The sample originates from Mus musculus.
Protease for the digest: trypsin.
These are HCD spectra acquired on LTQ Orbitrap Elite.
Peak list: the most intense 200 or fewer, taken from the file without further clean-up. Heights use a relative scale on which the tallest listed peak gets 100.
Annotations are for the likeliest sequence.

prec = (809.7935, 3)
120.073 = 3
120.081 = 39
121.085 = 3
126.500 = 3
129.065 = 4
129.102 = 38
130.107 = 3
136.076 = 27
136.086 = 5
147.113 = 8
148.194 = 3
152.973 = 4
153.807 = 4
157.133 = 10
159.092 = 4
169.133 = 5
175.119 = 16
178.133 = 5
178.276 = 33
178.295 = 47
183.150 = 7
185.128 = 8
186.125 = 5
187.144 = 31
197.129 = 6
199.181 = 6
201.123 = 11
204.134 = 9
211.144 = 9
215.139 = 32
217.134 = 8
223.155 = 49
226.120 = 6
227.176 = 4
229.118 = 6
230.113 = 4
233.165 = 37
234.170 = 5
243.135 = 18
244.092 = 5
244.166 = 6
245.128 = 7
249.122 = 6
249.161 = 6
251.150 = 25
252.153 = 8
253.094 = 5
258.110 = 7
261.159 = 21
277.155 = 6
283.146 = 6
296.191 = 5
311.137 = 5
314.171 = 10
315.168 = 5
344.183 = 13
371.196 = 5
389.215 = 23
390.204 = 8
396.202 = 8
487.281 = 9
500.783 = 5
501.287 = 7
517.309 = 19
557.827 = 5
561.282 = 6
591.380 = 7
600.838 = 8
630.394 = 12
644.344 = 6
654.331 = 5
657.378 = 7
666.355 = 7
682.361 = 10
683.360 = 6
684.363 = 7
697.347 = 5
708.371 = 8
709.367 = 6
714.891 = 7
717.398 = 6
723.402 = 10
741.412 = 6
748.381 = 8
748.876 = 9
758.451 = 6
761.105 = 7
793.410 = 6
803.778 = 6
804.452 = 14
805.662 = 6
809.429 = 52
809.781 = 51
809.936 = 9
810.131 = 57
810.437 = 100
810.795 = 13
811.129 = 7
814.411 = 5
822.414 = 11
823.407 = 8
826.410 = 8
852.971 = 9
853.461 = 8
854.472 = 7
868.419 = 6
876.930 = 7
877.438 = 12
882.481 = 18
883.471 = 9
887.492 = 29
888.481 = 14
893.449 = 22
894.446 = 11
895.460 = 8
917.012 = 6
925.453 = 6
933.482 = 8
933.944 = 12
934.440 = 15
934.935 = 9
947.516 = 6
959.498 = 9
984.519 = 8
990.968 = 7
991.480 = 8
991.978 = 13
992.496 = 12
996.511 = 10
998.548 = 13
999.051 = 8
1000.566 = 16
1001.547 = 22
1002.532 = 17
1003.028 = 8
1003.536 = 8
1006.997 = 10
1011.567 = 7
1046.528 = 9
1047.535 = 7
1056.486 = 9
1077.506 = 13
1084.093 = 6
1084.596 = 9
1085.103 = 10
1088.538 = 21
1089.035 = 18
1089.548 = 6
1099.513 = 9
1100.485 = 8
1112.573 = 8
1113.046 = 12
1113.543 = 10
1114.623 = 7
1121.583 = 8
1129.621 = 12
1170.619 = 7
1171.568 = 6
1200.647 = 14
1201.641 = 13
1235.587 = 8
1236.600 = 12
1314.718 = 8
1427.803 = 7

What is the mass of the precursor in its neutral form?
Evaluating 3 × (m/z − 1.00728) gives 2426.359 Da.

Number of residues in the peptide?
The peptide is 21 residues long.

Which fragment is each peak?
imm(F) = 120.081 | imm(F) isotope = 121.085 | y1-H2O+ = 129.102 | y1-H2O+ isotope = 130.107 | y1+ = 147.113 | y2-H2O+ = 186.125 | y2+ = 204.134 | a2+ = 233.165 | a2+ isotope = 234.170 | b2+ = 261.159 | int(LAE) = 314.171 | y3-NH3+ = 315.168 | y4+ = 389.215 | b3+ = 390.204 | y5+ = 517.309 | y11++ = 600.838 | y6+ = 630.394 | y12++ = 657.378 | y7+ = 758.451 | precursor-H2O+++ = 803.778 | y8+ = 887.492 | b16-NH3++ = 947.516 | b8-NH3+ = 984.519 | y9+ = 1000.566 | b8+ = 1001.547 | b17-NH3++ = 1011.567 | y19++ = 1084.093 | y19++ isotope = 1084.596 | y19++ 2nd isotope = 1085.103 | b9+ = 1114.623 | y10+ = 1129.621 | y11+ = 1200.647 | y11+ isotope = 1201.641 | b12+ = 1427.803

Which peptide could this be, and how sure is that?
FLEQQNKILLAELEQLKGQGK
Estimated probability: 99%